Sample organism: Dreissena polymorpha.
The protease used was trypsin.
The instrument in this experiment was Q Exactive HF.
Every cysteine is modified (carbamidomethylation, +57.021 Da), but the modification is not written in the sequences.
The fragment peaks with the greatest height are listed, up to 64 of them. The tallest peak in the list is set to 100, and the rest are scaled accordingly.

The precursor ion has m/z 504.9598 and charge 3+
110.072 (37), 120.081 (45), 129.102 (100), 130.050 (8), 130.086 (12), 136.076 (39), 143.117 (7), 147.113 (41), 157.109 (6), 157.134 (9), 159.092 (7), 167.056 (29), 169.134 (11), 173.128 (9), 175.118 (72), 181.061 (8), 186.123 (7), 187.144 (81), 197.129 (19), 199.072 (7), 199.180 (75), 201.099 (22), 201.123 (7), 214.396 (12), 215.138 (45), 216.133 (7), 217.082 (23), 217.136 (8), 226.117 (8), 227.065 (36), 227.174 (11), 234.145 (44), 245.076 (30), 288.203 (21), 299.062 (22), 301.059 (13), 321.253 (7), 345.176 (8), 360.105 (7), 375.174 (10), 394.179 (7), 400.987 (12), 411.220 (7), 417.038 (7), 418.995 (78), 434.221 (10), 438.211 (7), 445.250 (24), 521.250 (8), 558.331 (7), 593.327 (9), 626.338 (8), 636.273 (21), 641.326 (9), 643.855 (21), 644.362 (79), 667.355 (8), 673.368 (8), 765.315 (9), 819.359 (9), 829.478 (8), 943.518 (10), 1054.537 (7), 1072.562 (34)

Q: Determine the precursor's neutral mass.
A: Multiplying (m/z − 1.00728) by 3 gives a neutral mass of 1511.858 Da.

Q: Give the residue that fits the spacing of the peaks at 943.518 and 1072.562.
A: The gap equals 129.044 and corresponds to glutamate (E), which has a residue mass of 129.043.

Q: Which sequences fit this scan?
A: ILTLENGKPLAESK
Chance of being right: 0.99

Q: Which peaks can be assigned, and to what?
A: 129.102 is y1-H2O, 130.086 is y1-NH3, 147.113 is y1, 199.180 is a2, 216.133 is y2-H2O, 227.174 is b2, 234.145 is y2, 345.176 is y3-H2O, 411.220 is PLAE internal, 434.221 is y4, 593.327 is y11++, 643.855 is y12++, 644.362 is y6, 829.478 is y8, 943.518 is y9, 1072.562 is y10

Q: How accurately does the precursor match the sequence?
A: Computed m/z 504.9592, giving +1.1 ppm error.

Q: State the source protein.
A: Succinate-semialdehyde dehydrogenase, mitochondrial (DPMN_108850, A0A9D4QLL3), residues 184 to 197.